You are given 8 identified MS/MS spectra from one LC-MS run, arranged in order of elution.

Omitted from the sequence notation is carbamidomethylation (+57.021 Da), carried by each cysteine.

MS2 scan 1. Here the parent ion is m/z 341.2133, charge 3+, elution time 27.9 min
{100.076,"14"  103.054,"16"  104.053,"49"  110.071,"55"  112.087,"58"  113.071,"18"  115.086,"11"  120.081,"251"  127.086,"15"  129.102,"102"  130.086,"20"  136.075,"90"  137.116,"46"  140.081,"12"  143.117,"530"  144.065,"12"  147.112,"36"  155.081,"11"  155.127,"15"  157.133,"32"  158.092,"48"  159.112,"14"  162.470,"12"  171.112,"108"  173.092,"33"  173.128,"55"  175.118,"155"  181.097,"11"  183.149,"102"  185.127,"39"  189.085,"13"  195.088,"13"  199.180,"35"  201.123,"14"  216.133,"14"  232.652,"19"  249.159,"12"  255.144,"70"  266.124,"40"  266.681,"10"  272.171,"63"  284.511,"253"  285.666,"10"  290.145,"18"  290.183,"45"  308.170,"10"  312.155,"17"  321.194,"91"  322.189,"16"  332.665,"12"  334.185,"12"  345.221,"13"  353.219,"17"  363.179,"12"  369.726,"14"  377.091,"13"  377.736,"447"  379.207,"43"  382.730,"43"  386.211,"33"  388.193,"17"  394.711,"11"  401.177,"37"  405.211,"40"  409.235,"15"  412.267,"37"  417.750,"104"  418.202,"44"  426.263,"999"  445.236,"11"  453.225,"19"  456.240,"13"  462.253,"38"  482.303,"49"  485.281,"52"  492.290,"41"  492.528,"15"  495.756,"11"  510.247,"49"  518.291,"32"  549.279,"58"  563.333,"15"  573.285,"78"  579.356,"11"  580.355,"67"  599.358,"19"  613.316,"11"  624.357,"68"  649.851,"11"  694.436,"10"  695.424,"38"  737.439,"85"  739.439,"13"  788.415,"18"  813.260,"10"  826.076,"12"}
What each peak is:
Imm-R-NH3 112.087
a2 143.117
y1-NH3 158.092
b2 171.112
y1 175.118
y2-NH3 255.144
y2 272.171
y7(3+) 284.511
y5(2+) 321.194
y6(2+) 377.736
y3 386.211
y7-NH3(2+) 417.750
y7(2+) 426.263
y4 485.281
internal PIRVN 580.355
y5-NH3 624.357
y6-NH3 737.439
Call: AVPIRVNPR, 0.99
Error: -1.1 ppm

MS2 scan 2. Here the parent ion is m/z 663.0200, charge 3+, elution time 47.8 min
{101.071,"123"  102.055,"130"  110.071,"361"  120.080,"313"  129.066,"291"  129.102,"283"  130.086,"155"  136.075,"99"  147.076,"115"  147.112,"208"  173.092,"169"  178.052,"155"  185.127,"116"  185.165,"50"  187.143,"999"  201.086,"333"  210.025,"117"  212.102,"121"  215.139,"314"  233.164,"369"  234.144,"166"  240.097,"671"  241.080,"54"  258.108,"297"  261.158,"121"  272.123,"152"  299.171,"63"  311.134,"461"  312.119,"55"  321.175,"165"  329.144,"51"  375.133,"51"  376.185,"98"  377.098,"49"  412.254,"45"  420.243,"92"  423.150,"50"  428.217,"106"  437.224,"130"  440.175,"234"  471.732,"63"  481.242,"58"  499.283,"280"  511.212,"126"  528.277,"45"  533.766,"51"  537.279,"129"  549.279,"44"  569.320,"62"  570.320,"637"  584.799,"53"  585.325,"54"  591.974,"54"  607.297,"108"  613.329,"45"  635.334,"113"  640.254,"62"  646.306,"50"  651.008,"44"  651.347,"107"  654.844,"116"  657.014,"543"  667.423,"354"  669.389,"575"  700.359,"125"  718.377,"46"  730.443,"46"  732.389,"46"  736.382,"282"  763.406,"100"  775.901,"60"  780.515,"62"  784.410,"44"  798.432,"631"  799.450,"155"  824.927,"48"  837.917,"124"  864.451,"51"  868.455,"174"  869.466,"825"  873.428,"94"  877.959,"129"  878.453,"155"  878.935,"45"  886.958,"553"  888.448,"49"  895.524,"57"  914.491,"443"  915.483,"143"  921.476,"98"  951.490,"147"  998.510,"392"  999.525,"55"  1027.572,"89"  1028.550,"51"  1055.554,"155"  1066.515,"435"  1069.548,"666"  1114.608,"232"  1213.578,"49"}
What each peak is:
Imm-Q 101.071
Imm-H 110.071
y1-H2O 129.102
y1-NH3 130.086
y1 147.112
a2 187.143
b2 215.139
y2 234.144
y3 321.175
y4 420.243
y8-H2O(2+) 428.217
y8(2+) 437.224
y9-H2O(2+) 471.732
y10-H2O(2+) 528.277
y10(2+) 537.279
y6 635.334
parent-H2O(3+) 657.014
y7-H2O 718.377
y7 736.382
b14(2+) 784.410
b15-H2O(2+) 824.927
b16-H2O(2+) 868.455
y16-H2O(2+) 877.959
y16-NH3(2+) 878.453
y16(2+) 886.958
b8 914.491
b9 1027.572
y10-H2O 1055.554
b10 1114.608
Call: TIVTRIN[Deamidated]DISHTQSVSSK, 0.99
Error: -0.0 ppm

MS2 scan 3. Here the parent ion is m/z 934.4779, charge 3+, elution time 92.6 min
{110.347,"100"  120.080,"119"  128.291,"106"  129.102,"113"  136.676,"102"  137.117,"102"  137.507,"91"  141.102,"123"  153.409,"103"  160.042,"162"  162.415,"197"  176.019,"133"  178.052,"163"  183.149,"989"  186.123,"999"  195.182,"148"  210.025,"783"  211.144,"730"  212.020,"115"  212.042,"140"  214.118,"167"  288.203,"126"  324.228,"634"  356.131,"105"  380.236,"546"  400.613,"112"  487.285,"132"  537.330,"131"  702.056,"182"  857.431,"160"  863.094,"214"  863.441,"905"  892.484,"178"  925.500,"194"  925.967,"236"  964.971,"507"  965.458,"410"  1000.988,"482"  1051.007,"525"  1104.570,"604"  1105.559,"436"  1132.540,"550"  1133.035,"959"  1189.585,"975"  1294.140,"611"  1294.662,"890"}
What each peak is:
a2 186.123
b2 214.118
internal PIL 324.228
internal PILY 487.285
b5 537.330
y15(2+) 857.431
y23(3+) 863.094
y8 892.484
y17(2+) 964.971
y19(2+) 1051.007
y10 1104.570
y20(2+) 1132.540
y20(2+)+i 1133.035
y23(2+) 1294.140
Call: NVPILYTASQACLQHPDVAAYKANR as its M+1 isotope, 0.85; alternatively another sequence or form, 0.15

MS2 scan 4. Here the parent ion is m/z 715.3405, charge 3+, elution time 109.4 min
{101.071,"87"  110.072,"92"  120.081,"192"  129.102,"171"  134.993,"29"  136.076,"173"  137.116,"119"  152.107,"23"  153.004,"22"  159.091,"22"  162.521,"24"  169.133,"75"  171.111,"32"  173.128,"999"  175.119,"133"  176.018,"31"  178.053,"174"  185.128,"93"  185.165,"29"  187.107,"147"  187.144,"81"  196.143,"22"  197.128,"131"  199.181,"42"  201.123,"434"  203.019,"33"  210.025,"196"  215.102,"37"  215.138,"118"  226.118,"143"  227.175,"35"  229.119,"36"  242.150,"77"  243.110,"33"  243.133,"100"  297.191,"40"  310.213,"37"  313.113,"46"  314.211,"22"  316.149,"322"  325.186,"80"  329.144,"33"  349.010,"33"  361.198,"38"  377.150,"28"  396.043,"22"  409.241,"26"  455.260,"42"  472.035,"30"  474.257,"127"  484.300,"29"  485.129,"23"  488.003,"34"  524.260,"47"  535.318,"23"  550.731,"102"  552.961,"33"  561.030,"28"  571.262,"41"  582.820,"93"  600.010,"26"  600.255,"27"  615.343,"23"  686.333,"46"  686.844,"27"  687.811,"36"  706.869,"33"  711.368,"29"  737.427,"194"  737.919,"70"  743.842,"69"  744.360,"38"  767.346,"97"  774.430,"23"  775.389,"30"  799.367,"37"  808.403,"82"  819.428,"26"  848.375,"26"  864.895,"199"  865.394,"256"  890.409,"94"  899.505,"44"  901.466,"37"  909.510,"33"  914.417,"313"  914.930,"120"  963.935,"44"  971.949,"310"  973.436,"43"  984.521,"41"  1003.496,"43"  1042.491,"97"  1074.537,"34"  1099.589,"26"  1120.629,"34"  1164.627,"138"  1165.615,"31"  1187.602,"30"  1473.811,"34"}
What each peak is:
Imm-Q 101.071
Imm-F 120.081
Imm-Y 136.076
Imm-W 159.091
a2 173.128
y1 175.119
internal DV-CO 187.107
b2 201.123
internal DV 215.102
internal EL-CO 215.138
internal LD 229.119
internal NQ 243.110
internal EL 243.133
b3 316.149
internal DVN 329.144
y2 361.198
y3 524.260
y10(2+) 686.333
y11(2+) 743.842
y5 767.346
y12-NH3(2+) 799.367
y13(2+) 864.895
y13(2+)+i 865.394
y6 914.417
y15(2+) 971.949
Call: SLDVNQDSELKFNEYWR as its M+1 isotope, 0.90

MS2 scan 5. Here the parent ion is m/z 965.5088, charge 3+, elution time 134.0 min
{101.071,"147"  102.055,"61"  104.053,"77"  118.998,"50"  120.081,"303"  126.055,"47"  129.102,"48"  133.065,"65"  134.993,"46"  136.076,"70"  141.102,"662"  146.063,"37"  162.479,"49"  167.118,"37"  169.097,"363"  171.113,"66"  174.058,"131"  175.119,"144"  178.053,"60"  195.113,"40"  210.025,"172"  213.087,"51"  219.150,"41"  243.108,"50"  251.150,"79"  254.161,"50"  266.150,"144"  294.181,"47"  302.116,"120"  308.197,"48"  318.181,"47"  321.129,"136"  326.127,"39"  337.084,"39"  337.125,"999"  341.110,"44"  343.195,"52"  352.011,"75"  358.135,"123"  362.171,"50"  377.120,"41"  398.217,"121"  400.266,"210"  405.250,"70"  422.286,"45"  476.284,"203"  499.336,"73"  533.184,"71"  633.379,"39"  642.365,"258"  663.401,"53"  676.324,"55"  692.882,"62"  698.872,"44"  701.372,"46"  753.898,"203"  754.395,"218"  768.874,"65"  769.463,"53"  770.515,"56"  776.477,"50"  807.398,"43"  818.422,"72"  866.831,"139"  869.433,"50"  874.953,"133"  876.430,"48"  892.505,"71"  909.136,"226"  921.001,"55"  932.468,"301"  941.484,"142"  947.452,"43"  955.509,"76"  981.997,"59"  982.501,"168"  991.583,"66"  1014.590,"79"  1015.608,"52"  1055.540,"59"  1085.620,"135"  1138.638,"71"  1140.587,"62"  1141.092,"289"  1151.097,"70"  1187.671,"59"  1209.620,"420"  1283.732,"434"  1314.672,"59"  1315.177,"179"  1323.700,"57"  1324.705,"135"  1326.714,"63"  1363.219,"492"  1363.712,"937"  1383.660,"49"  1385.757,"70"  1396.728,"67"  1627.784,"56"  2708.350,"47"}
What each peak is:
Imm-Q 101.071
Imm-E 102.055
Imm-M 104.053
Imm-Y 136.076
a2 141.102
b2 169.097
y1 175.119
b3 266.150
internal PPV 294.181
internal PPL 308.197
internal PPPL 405.250
b5 476.284
y11(2+) 642.365
y12(2+) 692.882
b8 769.463
y6 770.515
y24(3+) 909.136
y25(3+) 941.484
y8 1014.590
y9 1085.620
y21(2+) 1209.620
y11 1283.732
y23(2+) 1314.672
y23(2+)+i 1315.177
y24(2+) 1363.219
y24(2+)+i 1363.712
y24-NH3 2708.350
Call: APPPLPPVYSMETETPTAEDIQLLKR as its M+1 isotope, 0.90

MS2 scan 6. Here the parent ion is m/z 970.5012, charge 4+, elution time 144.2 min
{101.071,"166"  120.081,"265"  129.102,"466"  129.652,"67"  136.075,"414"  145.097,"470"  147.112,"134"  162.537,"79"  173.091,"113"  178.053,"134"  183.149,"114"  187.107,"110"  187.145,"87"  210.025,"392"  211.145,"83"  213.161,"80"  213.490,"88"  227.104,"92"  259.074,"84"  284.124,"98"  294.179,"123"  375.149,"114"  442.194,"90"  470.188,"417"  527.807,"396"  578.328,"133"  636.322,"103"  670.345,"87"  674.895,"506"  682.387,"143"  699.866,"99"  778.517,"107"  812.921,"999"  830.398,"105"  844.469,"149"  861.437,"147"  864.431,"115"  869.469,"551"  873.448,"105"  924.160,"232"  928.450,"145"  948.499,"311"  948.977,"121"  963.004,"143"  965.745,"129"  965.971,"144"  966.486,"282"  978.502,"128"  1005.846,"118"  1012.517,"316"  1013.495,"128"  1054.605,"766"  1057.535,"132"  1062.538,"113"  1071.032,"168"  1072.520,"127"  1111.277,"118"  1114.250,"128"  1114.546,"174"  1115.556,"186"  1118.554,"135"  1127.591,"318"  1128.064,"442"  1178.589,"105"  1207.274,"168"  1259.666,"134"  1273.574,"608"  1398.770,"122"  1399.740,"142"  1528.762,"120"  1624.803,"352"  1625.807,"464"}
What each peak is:
Imm-Q 101.071
Imm-F 120.081
y1-H2O 129.102
Imm-Y 136.075
a2 145.097
y1 147.112
b2 173.091
internal LP-CO 183.149
internal VS 187.107
internal LP 211.145
internal VL 213.161
internal PE 227.104
internal PEG 284.124
y2 294.179
b4 375.149
internal PEGGE 470.188
y8(2+) 527.807
y9(2+) 578.328
internal PKQTQV 682.387
y12(2+) 699.866
y14(2+) 812.921
y6 844.469
b8 864.431
y15(2+) 869.469
b16(2+) 928.450
parent-H2O(4+) 965.745
y8 1054.605
b19(2+) 1071.032
b20-H2O(2+) 1118.554
b20(2+) 1127.591
y33(3+) 1259.666
b11 1273.574
Call: TASDFITKMDYPKQTQVSVLPEGGETPLFKQFFK as its M+1 isotope, 0.90

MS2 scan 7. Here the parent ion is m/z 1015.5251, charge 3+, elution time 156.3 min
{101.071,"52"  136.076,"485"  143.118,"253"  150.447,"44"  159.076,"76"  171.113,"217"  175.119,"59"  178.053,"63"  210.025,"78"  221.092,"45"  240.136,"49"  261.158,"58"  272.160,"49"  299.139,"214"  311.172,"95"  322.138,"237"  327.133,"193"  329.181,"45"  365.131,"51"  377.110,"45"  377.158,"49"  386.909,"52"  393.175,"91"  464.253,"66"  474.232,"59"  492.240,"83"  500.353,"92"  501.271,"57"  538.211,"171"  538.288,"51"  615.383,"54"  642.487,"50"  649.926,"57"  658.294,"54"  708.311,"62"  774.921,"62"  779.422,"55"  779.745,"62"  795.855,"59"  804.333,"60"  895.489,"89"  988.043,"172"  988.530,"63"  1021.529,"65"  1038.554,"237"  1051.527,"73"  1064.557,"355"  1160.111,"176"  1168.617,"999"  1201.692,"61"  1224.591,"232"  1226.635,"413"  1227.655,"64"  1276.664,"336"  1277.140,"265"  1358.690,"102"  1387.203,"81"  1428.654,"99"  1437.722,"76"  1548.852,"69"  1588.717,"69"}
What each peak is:
Imm-Q 101.071
Imm-Y 136.076
a2 143.118
internal TG 159.076
b2 171.113
y1 175.119
internal GY 221.092
internal LF 261.158
b3 272.160
b4-H2O 311.172
internal TGY 322.138
b4 329.181
a5 464.253
b5-H2O 474.232
b5 492.240
y4 500.353
y5 615.383
b7 708.311
y13(2+) 774.921
y15(2+) 895.489
y17(2+) 988.043
y18(2+) 1038.554
y20-NH3(2+) 1160.111
y20(2+) 1168.617
y10 1201.692
y22(2+) 1276.664
y13 1548.852
Call: AVTGYTDPYTGQQISLFQAMQKDLIVR as its M+1 isotope, 0.90

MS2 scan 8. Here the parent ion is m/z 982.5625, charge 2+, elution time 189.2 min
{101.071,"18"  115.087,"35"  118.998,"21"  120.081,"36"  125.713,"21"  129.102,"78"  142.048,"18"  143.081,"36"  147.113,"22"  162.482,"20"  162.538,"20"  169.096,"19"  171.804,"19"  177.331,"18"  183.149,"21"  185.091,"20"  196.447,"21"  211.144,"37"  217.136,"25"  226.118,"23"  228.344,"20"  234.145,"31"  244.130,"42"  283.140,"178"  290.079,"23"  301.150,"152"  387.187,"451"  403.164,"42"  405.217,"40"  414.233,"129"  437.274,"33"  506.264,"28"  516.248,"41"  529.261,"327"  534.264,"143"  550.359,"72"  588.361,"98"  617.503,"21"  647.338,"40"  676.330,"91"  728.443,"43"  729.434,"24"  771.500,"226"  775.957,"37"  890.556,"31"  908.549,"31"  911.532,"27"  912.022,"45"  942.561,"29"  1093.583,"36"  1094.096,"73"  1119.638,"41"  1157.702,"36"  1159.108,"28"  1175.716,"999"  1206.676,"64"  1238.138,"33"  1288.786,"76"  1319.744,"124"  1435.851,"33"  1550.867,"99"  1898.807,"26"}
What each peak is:
a1 115.087
Imm-F 120.081
y1-H2O 129.102
b1 143.081
y1 147.113
internal IP-CO 183.149
internal IP 211.144
b2-H2O 226.118
y2 234.145
b2 244.130
b3-H2O 283.140
b3 301.150
internal TGLD 387.187
b4 414.233
b5 529.261
y11(2+) 588.361
b6 676.330
y7 771.500
y14(2+) 775.957
y8-H2O 890.556
y8 908.549
y17(2+) 911.532
y11-H2O 1157.702
y11 1175.716
y12 1288.786
y13 1435.851
y14 1550.867
Call: [Carbamyl]-VTGLDFIPGLHPILTLSK, 0.99
Error: -1.9 ppm

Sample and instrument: The analysed material came from Homo sapiens. A method paper presenting a Bayesian model for differential expression in labelling-based quantitative proteomics, which analyses peptide-level ratios. These runs belong to a benchmark in which the UPS1 standard protein mixture was spiked in at different amounts, so the differential expression states are known. Conditions of this sample: material: UPS1 protein standard spike-in; dose: 600 fmol UPS1; method: Q Exactive shotgun LC-MS/MS. Proteolysis was carried out with trypsin. Fragmentation mode: HCD.